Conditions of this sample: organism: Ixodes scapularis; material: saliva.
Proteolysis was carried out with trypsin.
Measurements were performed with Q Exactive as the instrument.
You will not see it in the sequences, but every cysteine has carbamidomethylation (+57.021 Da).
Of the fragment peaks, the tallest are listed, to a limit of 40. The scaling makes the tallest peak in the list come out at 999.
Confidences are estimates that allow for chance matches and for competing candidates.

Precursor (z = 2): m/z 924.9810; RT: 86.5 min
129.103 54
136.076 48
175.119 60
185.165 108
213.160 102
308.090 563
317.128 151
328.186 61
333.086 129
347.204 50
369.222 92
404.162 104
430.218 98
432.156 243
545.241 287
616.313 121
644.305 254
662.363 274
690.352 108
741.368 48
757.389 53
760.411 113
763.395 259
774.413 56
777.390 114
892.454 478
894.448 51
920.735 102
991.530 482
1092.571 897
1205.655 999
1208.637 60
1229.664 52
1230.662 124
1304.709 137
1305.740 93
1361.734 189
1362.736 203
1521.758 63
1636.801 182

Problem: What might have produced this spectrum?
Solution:
1. IVDCGVLTVETPFATAR (prob. 99%)

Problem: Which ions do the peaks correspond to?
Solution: y11 1205.655 | y10 1092.571 | y9 991.530 | y8 892.454 | b5 545.241 | y6 662.363 | b6 644.305 | internal VDCG 432.156 | y13 iso1 1362.736 | y13 1361.734 | y15 1636.801 | internal CGV 317.128 | y12 1304.709 | internal DCG 333.086 | a6 616.313 | a2 185.165 | b2 213.160 | y14 1521.758 | b3 328.186 | y1 175.119 | b7 757.389 | y3 347.204

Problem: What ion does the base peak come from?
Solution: The signal at m/z 1205.655 is annotated y11: the last 11 residues (LTVETPFATAR), charge 1+.

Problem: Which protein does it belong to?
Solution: Peptidyl-prolyl cis-trans isomerase (IscW_ISCW011314, B7Q6L7, Ixodes scapularis), residues 187 to 203.